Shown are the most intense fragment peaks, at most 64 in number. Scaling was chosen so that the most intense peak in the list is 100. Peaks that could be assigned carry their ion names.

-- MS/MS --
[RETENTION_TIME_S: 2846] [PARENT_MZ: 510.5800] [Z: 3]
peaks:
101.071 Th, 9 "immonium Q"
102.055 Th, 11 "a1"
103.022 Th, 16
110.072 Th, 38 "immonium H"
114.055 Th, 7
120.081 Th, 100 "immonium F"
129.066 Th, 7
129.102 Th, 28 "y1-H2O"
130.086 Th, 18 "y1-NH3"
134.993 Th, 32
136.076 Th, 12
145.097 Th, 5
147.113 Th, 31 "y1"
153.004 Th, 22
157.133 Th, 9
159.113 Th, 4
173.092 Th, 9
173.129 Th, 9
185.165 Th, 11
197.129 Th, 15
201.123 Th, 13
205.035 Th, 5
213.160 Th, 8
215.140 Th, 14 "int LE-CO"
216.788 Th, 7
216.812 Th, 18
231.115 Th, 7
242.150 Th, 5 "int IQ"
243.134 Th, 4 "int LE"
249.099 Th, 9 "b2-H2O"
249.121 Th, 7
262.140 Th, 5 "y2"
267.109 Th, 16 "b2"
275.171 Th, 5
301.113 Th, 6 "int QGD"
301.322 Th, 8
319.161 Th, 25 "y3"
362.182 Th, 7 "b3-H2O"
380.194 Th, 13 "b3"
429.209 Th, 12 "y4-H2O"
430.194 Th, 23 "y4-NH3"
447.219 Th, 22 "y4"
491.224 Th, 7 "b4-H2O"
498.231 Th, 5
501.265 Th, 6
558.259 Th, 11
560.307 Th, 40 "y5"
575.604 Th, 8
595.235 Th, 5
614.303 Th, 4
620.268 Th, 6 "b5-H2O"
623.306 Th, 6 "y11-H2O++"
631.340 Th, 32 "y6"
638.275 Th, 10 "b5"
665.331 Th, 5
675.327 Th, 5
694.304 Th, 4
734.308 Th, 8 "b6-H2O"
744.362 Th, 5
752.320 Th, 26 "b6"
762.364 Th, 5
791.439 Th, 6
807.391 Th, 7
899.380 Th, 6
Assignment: EHLEENFAIQGDK
How sure: 0.99
Lower-ranked matches: n/a
Modified residues: none | Calculated monoisotopic mass: 1528.7158 Da | Precursor error: +1.6 ppm | Bonds covered: 10 of 12 | From protein: PH and SEC7 domain-containing protein 3 (Psd3, Q2PFD7) | Position in protein: 385-397 | Residues whose order the peaks leave open: E1-H2

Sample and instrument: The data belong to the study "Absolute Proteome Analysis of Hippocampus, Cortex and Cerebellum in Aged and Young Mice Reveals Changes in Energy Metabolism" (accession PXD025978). Material from Mus musculus was analysed. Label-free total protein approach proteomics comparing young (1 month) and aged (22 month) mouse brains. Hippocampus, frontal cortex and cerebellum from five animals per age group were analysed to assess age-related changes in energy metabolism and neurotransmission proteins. The sample: strain: C57BL/10J; extract: SDS lysate, MED FASP LysC and trypsin digest. Protease: trypsin. Instrument used: Q Exactive HF. Fragmentation used: HCD.